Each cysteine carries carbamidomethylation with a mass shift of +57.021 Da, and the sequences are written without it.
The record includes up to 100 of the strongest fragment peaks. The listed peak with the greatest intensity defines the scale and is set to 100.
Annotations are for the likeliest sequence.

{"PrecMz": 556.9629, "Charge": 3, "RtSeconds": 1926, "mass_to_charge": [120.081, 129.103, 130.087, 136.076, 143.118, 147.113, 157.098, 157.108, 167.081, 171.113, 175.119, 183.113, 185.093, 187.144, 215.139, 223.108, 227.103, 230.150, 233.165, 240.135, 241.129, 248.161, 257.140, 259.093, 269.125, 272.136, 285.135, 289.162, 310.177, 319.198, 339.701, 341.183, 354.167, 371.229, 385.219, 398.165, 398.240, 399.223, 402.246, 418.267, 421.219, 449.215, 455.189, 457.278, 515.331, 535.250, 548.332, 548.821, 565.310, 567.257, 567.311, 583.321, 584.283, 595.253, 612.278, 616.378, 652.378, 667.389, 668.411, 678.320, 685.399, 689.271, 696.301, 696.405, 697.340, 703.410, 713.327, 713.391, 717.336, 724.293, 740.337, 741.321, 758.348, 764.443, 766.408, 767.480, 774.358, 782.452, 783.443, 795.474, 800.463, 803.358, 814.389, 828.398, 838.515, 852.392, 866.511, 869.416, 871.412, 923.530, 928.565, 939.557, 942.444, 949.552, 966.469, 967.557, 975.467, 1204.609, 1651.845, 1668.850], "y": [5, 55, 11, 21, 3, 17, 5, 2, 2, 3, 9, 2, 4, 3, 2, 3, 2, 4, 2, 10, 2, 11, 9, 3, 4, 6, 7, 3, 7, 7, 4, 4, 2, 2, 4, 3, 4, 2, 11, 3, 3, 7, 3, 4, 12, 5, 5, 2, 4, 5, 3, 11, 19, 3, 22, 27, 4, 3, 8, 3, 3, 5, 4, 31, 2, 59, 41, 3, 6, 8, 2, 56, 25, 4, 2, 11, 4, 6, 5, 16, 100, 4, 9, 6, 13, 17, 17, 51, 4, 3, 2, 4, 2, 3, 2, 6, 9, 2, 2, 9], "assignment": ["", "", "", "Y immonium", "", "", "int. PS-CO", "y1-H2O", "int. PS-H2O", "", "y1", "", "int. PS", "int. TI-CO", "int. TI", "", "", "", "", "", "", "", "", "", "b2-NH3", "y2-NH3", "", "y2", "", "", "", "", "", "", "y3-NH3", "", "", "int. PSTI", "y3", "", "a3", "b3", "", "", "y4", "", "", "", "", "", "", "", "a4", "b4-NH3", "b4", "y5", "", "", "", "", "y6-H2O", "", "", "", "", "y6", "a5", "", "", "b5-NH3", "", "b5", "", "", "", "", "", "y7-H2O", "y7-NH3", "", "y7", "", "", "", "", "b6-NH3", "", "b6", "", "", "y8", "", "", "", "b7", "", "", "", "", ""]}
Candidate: REYYEKPSTILNR (prob. 0.99)
Modifications: none; Monoisotopic mass: 1667.8631 Da; Backbone bonds with an ion: 10 of 12; Measured neutral mass: 1667.867 Da
Probable second peptide in the scan: RDIPTIVATK (2+, m/z 557.34): 147.113 = y1; 248.161 = y2; 319.198 = y3; 418.267 = y4; 583.321 = b5; 696.405 = b6; 795.474 = b7; 866.511 = b8; 967.557 = b9

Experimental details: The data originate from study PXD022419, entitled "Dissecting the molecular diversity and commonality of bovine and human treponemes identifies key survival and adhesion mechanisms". Recorded for this sample: organism: Treponema phagedenis; material: cell pellet. The digest was prepared with trypsin. Instrument: Q Exactive.